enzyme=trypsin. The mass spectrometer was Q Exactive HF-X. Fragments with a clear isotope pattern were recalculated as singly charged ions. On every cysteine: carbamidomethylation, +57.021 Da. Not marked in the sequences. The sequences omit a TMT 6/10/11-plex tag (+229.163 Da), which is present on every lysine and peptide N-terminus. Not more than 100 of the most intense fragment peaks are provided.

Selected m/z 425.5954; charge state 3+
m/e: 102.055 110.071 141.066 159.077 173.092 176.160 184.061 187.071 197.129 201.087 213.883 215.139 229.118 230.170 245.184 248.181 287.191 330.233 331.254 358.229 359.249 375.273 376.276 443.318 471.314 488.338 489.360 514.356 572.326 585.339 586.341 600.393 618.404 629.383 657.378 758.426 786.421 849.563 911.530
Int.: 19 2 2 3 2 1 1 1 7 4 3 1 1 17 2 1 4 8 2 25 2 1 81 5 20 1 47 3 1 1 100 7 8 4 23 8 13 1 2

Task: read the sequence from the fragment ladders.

Precursor m/z 425.5954, charge 3+, neutral mass 1273.764 Da.

Reading from the C-terminal end, the y series starts at water plus a proton (19.018):
y1 376.276: +357.258 = K(+229.16)
y2 489.360: +113.084 = L/I
y3 618.404: +129.044 = E
From the last y ion up to MH+: 656.37 = a gap (residues unknown)

Reading from the N-terminal end, the b series starts at a proton (1.007):
b1 287.191: +286.184 = G with the terminal +229.16
b2 358.229: +71.038 = A
b3 471.314: +113.085 = L/I
b4 586.341: +115.027 = D
b5 657.378: +71.037 = A
b6 786.421: +129.043 = E
The last b ion falls 470.34 short of MH+ minus water, which corresponds to a gap consistent with K(+229.16) + L/I

The spectrum is assigned to GALDAELK, calculated mass 1273.765 Da. The mass differences alone cannot distinguish L from I.

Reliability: strong
Next best: QLDAEIK [very weak]
Peak labels (top candidate): immonium E 102.055 | int(DA-CO) 159.077 | int(AE-CO) 173.092 | int(DA) 187.071 | int(AE) 201.087 | int(LD) 229.118 | cleaved tag 230.170 | y2++ 245.184 | b1 287.191 | a2 330.233 | b2 358.229 | y1-NH3 359.249 | y1 376.276 | a3 443.318 | b3 471.314 | y2 489.360 | b4 586.341 | y3-H2O 600.393 | y3 618.404 | a5 629.383 | b5 657.378 | a6 758.426 | b6 786.421